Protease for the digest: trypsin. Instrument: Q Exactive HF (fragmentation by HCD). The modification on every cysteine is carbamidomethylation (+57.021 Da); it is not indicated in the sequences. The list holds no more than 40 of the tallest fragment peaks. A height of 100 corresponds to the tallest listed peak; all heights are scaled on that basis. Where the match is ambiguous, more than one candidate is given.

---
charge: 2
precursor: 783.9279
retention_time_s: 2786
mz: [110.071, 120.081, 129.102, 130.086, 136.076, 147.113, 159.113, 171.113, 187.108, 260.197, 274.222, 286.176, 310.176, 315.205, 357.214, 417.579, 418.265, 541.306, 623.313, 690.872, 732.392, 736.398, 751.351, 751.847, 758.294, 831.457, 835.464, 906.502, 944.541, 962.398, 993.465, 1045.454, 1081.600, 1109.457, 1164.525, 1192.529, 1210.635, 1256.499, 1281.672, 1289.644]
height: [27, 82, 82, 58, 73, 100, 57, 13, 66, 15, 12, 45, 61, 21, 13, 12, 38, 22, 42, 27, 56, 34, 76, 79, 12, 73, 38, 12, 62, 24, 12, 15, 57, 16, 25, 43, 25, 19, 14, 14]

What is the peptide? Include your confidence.
1. SVVAEHLVAQDSAIK (secure)

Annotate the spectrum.
147.11	y1
260.20	y2
418.27	y4
732.39	y7
831.46	y8
944.54	y9
1081.60	y10
541.31	y10++
1210.64	y11
1281.67	y12
690.87	y13++
187.11	b2
286.18	b3
357.21	b4
623.31	b6
736.40	b7
835.46	b8
906.50	b9
129.10	y1-H2O
130.09	y1-NH3
1289.64	b13-H2O
159.11	a2
171.11	internal-VA
110.07	imm H